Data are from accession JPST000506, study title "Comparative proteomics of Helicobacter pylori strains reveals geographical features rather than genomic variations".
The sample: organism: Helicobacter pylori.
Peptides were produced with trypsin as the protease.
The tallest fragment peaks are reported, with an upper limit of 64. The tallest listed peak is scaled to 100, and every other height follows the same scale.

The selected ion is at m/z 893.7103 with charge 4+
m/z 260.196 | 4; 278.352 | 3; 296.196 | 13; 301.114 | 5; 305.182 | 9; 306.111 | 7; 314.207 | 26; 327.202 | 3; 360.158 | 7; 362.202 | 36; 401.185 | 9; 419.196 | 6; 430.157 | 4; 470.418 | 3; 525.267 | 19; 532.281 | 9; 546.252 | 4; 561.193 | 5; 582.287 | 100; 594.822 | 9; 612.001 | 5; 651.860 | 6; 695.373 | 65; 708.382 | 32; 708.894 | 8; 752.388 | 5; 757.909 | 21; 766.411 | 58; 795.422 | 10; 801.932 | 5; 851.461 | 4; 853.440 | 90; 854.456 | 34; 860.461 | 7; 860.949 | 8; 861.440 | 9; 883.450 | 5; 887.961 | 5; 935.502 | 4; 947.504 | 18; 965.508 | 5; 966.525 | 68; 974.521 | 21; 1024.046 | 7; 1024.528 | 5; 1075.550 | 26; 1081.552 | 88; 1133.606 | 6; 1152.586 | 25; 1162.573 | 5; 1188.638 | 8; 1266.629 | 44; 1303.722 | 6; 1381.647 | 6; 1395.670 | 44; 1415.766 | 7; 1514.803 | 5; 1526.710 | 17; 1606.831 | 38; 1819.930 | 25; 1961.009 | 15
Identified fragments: y3 +ASK at 305.18; y4 +G at 362.20; y5 +Y at 525.27; y6 +G at 582.29; y7 +L at 695.37; y8 +A at 766.41; y9 +S at 853.44; y10 +L at 966.53; y11 +D at 1081.55; y12 +A at 1152.59; y13 +N at 1266.63; y14 +E at 1395.67; y15 +M at 1526.71; b3 +IIS at 314.21; b5 +MS at 532.28; b16 at 1606.83; b17++ +I at 860.46; b3-H2O at 296.20; b17-H2O++ at 851.46; b19-NH3++ at 965.51; NAD internal at 301.11; SMS internal at 306.11; LNV internal at 327.20; VME internal at 360.16; ISMS internal at 419.20; ENAD internal at 430.16
Interpretation: IISMSPPSSGGTHLIQILNVMENADLSALGYGASK
Estimated confidence: 99%
Also possible: none
Mods: none | Calculated monoisotopic mass: 3570.8062 Da | Explained intensity: 69% | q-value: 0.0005 | Order not shown by the fragments: I1-S3, M4-S5, P6-Q16, L18-V20, A33-K35